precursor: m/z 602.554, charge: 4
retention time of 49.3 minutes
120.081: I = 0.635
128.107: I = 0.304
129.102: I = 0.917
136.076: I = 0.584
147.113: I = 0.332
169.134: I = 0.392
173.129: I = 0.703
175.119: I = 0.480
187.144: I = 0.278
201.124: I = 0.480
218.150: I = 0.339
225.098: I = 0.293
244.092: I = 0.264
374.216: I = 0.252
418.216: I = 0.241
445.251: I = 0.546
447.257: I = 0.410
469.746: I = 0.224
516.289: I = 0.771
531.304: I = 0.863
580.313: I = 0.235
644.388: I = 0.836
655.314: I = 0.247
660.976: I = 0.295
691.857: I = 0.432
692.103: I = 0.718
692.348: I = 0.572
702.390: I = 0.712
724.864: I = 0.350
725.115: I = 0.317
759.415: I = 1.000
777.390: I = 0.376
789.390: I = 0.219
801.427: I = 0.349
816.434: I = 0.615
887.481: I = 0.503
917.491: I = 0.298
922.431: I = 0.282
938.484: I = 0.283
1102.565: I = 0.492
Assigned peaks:
mz,ion
147.113,y1
218.150,y2
801.427,y7
938.484,y8
469.746,y8++
922.431,y17++
660.976,y18+++
201.124,b2
129.102,y1-H2O
173.129,a2
120.081,immonium F
Candidate: VTIIHSHSSFSAMAHDALFHAK - 90%
Modifications: none
Calculated mass: 2406.1903 Da
Intensity explained: 26%
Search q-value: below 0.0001
From protein: Phosphatidylinositol N-acetylglucosaminyltransferase subunit A (PIGA, P37287)
Position in protein: 122-143
Protein's organism: Homo sapiens
Precursor neutral mass: 2406.187 Da
Looks chimeric with: RNFILDQTNVSAAAQR, 3+, precursor 601.99. Ions: y1 175.119, y3 374.216, y4 445.251, y5 516.289, b4 531.304, b5 644.388, y7 702.390, b6 759.415, y8 816.434, b9 1102.565

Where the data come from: Taxon: Homo sapiens. Conditions of this sample: strain: HEK-293T; material: nuclear extract; extract: mNeonGreen-Trap immunoprecipitation. Cleaved with trypsin. Tandem mass spectra were obtained on Orbitrap Exploris 480 by means of HCD fragmentation.